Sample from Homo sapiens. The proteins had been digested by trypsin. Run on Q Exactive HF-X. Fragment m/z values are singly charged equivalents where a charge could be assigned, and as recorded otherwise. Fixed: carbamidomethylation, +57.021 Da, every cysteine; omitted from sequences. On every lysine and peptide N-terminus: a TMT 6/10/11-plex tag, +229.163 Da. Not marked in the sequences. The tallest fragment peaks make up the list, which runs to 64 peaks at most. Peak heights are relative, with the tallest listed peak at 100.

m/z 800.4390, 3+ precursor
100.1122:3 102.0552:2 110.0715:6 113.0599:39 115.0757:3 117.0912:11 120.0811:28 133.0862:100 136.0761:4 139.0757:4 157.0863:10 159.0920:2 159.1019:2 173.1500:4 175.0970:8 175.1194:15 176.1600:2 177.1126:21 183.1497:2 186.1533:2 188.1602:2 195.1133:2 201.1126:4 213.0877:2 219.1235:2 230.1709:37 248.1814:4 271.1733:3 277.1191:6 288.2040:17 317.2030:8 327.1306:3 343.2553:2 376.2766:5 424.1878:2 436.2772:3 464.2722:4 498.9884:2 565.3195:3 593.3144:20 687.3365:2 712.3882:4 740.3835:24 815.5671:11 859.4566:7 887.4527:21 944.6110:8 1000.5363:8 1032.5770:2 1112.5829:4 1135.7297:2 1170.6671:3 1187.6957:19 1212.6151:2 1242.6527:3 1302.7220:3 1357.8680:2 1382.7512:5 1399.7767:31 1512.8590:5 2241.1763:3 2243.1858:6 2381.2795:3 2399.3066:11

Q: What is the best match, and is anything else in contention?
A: SFEFFLPDNEEGLKIR (almost certain, 99%)

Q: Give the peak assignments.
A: 175.1194 (y(1)); 288.2040 (y(2)); 815.5671 (y(5)); 944.6110 (y(6)); 1187.6957 (y(8)); 1302.7220 (y(9)); 1399.7767 (y(10)); 1512.8590 (y(11)); 317.2030 (b(1)); 464.2722 (b(2)); 593.3144 (b(3)); 740.3835 (b(4)); 887.4527 (b(5)); 1000.5363 (b(6)); 1212.6151 (b(8)); 1170.6671 (y(8)-NH3); 1382.7512 (y(10)-NH3); 436.2772 (a(2)); 565.3195 (a(3)); 712.3882 (a(4)); 859.4566 (a(5)); 2399.3066 (parent); 213.0877 (PD internal); 277.1191 (FE internal); 327.1306 (PDN internal); 424.1878 (FEF internal); 102.0552 (imm. E); 120.0811 (imm. F); 230.1709 (cleaved tag)

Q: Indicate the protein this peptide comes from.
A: 6-phosphofructo-2-kinase/fructose-2,6-bisphosphatase 4 (PFKFB4, Q16877), residues 88 to 103.

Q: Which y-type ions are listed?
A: y1, y2, y5, y6, y8, y9, y10 and y11.

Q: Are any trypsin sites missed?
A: 1, C-terminal to K14.

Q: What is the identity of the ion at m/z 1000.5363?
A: The signal at m/z 1000.5363 is annotated b(6): the first 6 residues (SFEFFL), charge 1+.